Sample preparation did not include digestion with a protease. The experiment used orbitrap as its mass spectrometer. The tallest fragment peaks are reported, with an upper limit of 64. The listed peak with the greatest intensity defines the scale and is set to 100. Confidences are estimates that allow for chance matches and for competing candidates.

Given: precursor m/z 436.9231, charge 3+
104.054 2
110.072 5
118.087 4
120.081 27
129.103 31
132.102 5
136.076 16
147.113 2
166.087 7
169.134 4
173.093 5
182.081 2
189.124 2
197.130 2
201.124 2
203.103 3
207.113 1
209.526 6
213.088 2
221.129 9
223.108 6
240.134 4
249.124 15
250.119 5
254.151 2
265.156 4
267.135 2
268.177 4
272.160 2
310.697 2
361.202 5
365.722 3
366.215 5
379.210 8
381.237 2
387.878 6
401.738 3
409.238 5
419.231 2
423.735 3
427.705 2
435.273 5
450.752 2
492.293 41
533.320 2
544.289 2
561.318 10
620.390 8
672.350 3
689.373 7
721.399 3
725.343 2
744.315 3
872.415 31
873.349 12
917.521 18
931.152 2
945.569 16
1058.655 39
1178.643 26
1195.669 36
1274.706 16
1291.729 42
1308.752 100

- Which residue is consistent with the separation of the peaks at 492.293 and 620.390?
  A difference of 128.097 is observed; it matches lysine (K), residue mass 128.095.

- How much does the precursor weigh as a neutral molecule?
  In daltons, 1307.747, from (m/z − 1.00728) × 3.

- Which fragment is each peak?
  {"132.102": "y1 +L", "435.273": "y3 +FR", "492.293": "y4 +G", "620.390": "y5 +K", "310.697": "y5^2+", "561.318": "b4", "689.373": "b5 +Q", "409.238": "b6^2+ +K", "366.215": "y6-17^2+", "268.177": "b2-17", "544.289": "b4-17", "672.350": "b5-17", "533.320": "a4", "1308.752": "precursor", "120.081": "imm. F"}

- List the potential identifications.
  KRFEQKGFRL
Probability correct: 99%
Next best: n/a

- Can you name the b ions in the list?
  b4, b5 and b6.

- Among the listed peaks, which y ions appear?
  y1, y3, y4 and y5.